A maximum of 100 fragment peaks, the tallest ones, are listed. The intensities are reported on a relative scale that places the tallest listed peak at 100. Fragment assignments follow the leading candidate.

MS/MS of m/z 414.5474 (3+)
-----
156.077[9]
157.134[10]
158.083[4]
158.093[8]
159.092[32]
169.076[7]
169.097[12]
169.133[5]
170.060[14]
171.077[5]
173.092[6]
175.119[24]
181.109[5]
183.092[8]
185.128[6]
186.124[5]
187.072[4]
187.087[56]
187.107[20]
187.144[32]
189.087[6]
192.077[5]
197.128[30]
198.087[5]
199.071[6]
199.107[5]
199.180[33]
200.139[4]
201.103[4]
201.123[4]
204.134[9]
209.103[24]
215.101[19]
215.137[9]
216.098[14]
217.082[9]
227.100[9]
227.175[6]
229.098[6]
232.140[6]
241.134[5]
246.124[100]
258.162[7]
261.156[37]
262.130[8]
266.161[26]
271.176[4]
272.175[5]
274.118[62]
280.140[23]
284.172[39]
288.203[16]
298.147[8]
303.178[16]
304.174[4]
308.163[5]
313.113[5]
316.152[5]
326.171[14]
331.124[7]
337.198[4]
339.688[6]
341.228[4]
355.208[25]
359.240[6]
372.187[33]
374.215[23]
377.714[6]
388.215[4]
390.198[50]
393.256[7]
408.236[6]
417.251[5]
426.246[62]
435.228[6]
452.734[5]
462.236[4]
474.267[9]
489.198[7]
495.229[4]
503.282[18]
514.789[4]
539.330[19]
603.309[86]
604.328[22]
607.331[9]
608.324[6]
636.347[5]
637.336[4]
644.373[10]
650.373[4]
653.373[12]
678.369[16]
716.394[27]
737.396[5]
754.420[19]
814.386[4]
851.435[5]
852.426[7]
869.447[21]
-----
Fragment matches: Imm-W = 159.092 | a(2) = 246.124 | y(2)-H2O = 266.161 | b(2) = 274.118 | internal AAH = 280.140 | y(2) = 284.172 | internal DTN-H2O = 313.113 | internal VDT = 316.152 | internal DTN = 331.124 | y(3)-H2O = 337.198 | y(3) = 355.208 | y(7)++ = 377.714 | y(4)-H2O = 408.236 | y(4) = 426.246 | y(8)++ = 435.228 | y(5) = 539.330 | y(6)-NH3 = 636.347 | y(6) = 653.373 | y(7)-NH3 = 737.396 | y(7) = 754.420 | y(8)-H2O = 851.435 | y(8)-NH3 = 852.426 | y(8) = 869.447
Plausible peptides:
1) SWVDTNIAAHK	confident
Molecular formula: C55H84N16O17; Monoisotopic mass: 1240.6200 Da; Backbone bonds with an ion: 8 of 10; Organism: Ruegeria pomeroyi; Precursor neutral mass: 1240.620 Da

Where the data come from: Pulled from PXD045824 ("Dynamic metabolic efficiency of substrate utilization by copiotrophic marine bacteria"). The study covers Alteromonas macleodii and Ruegeria pomeroyi DSS-3. Proteins were proteolysed with trypsin. Instrument of acquisition: Orbitrap Fusion.